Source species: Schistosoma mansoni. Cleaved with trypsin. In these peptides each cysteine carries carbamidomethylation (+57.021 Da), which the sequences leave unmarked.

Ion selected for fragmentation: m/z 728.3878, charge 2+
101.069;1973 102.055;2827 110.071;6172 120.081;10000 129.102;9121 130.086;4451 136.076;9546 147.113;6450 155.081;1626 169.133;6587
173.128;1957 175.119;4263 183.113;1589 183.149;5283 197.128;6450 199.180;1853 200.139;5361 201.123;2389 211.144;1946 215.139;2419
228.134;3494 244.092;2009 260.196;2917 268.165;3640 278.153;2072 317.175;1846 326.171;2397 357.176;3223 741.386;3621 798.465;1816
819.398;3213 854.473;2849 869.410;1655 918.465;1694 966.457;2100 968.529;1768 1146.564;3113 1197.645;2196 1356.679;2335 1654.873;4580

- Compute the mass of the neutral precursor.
  1454.761 Da, obtained as 2 × (m/z − 1.00728).

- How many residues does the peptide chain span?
  It contains 12 residues.

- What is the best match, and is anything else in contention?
  VPIDQVEHFLMK
Posterior probability: 0.99
Alternatives: none found

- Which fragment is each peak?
  y1 = 147.113; y2 = 278.153; y9 = 1146.564; b2 = 197.128; b8 = 918.465; y1-H2O = 129.102; y1-NH3 = 130.086; a2 = 169.133; internal-PID = 326.171; internal-IDQ = 357.176; immonium Q = 101.069; immonium E = 102.055; immonium H = 110.071; immonium F = 120.081

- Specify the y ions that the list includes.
  y1, y2 and y9.

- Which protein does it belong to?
  26S proteasome non-ATPase regulatory subunit 13 (C4QP66), residues 314 to 325.